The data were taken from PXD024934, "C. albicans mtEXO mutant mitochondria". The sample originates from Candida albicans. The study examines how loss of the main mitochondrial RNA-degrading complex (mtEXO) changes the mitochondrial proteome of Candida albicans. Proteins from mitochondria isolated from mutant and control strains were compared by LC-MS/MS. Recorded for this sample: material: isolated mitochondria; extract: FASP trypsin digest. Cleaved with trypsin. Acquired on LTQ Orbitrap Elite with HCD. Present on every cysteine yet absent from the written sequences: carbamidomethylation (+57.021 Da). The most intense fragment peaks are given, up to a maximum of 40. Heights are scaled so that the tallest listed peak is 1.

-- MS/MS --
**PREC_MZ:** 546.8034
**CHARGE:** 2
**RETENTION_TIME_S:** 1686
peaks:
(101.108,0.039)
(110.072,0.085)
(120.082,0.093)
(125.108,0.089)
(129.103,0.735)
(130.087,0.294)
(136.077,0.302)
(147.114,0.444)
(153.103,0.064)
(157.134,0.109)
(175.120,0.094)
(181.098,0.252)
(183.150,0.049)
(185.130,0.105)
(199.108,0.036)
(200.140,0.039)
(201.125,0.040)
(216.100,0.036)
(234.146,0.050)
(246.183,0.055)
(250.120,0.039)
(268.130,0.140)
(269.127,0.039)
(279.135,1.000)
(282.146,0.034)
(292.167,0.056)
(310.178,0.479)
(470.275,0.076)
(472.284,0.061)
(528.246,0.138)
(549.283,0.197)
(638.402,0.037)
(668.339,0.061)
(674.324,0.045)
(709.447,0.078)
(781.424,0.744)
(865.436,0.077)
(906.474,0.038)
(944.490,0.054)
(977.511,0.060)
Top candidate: KVYETPEVK (prob. 0.99)
Modified residues: none
Monoisotopic mass: 1091.5863 Da
Precursor mass error: +5.5 ppm
Protein: Guanine nucleotide-binding protein subunit alpha (GPA2, A0A1D8PJG1)
Position in protein: 277-285
Order taken from the database: K1-V2, Y3-T5, P6-E7
Fragment assignments: y1 = 147.114 | y2 = 246.183 | y4 = 472.284 | y7 = 865.436 | y1-H2O = 129.103 | y1-NH3 = 130.087 | a1 = 101.108 | immonium Y = 136.077